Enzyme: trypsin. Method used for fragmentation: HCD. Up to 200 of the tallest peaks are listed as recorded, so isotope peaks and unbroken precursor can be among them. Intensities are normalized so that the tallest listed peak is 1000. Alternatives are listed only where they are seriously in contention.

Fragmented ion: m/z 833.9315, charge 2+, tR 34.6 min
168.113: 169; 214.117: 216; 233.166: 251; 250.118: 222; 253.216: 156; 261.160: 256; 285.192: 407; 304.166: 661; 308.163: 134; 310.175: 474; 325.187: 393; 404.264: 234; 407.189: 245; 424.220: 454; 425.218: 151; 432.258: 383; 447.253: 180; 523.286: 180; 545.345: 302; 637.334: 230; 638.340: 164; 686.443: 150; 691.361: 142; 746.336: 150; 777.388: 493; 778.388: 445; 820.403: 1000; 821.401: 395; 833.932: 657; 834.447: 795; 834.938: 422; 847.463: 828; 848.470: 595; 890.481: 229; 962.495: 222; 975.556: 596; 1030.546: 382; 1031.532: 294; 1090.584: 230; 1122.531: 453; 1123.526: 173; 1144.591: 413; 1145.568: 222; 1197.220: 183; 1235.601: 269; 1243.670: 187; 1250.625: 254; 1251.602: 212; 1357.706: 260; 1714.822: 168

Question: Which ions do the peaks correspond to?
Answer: 168.113 [b2-H2O] | 233.166 [internal FL-CO] | 261.160 [internal FL] | 285.192 [b3] | 304.166 [internal GVF] | 310.175 [y2] | 325.187 [internal PLN] | 404.264 [a4] | 407.189 [y3-NH3] | 424.220 [y3] | 432.258 [b4] | 523.286 [y4] | 545.345 [b5] | 637.334 [y5] | 638.340 [y5 isotope] | 820.403 [b7] | 821.401 [b7 isotope] | 833.932 [prec 2+] | 847.463 [y7] | 848.470 [y7 isotope] | 962.495 [y8] | 1030.546 [b9] | 1122.531 [y9] | 1123.526 [y9 isotope] | 1144.591 [b10] | 1235.601 [y10] | 1243.670 [b11] | 1357.706 [b12]

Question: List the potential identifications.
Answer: KGVFLC(+57.02)DPLNVNYK (99%)

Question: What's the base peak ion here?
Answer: m/z 820.403 is labelled b7, which refers to the first 7 residues (KGVFLCD), charge 1+.

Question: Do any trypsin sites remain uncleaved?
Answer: Uncut after K1; total 1.

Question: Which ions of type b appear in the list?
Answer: b3, b4, b5, b7, b9, b10, b11 and b12.

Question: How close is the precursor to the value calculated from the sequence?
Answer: From the calculated m/z, 833.9347, an error of -3.8 ppm follows.